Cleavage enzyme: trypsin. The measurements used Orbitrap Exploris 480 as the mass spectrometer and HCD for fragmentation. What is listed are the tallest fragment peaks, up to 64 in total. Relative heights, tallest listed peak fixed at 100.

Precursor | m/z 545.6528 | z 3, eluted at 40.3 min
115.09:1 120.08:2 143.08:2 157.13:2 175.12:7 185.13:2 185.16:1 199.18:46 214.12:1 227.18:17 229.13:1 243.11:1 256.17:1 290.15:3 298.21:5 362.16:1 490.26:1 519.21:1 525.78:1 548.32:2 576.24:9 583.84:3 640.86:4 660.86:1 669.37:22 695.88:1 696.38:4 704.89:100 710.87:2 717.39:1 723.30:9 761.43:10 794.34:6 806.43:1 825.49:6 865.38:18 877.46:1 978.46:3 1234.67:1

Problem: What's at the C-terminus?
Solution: Arginine (R).

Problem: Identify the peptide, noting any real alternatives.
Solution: LIAGNANRPLANAIAR
Estimated confidence: secure

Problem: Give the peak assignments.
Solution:
int. IA-CO	157.13
y1+	175.12
int. IA	185.13
a2+	199.18
b2+	227.18
y2-NH3+	229.13
int. AGN	243.11
int. AIA	256.17
b3+	298.21
y10++	548.32
y11++	583.84
y12++	640.86
y13-NH3++	660.86
y13++	669.37
y14-NH3++	696.38
y14++	704.89
y15++	761.43
y8+	825.49

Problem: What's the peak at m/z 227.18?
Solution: The annotation at m/z 227.18 is b2+, which stands for the first 2 residues (LI), charge 1+.

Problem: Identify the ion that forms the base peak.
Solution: The m/z 704.89 peak is y14++, meaning the last 14 residues (AGNANRPLANAIAR), charge 2+.

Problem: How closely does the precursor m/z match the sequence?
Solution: Compared with the calculated m/z (545.6532), the error amounts to -0.6 ppm.

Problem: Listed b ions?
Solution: b2 and b3.